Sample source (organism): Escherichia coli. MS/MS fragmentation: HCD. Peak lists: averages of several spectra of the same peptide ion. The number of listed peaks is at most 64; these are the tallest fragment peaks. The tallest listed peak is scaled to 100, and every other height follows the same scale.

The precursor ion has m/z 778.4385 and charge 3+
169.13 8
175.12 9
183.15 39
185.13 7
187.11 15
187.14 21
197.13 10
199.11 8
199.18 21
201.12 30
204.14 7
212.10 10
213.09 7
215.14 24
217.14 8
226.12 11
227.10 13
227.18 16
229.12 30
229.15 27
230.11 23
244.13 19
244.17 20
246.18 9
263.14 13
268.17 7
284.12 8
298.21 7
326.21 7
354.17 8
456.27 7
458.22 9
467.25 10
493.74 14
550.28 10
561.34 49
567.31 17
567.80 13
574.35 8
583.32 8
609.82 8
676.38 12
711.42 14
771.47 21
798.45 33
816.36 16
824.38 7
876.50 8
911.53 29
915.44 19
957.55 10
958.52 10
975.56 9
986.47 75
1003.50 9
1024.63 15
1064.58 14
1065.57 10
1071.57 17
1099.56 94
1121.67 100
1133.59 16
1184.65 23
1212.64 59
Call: ADNMRLDVALLPLLSHQLSVK - 99%
Chemical formula: C103H177N29O30S
Monoisotopic mass: 2332.2937 Da
Matched intensity: 65%
Bond coverage: 11 of 20
Taxon: Escherichia coli
Labelled peaks: 246.18 = y(2) | 574.35 = y(5) | 711.42 = y(6) | 798.45 = y(7) | 911.53 = y(8) | 456.27 = y(8)^2 | 1024.63 = y(9) | 1121.67 = y(10) | 561.34 = y(10)^2 | 816.36 = b(7) | 915.44 = b(8) | 458.22 = b(8)^2 | 986.47 = b(9) | 493.74 = b(9)^2 | 1099.56 = b(10) | 550.28 = b(10)^2 | 1212.64 = b(11) | 229.15 = y(2)-NH3 | 215.14 = y(4)-NH3^2 | 1071.57 = a(10) | 1184.65 = a(11) | 185.13 = int. AL | 187.11 = int. SV | 199.18 = int. LL-CO | 201.12 = int. LS | 227.18 = int. LL | 229.12 = int. LD | 298.21 = int. ALL | 676.38 = int. PLLSHQ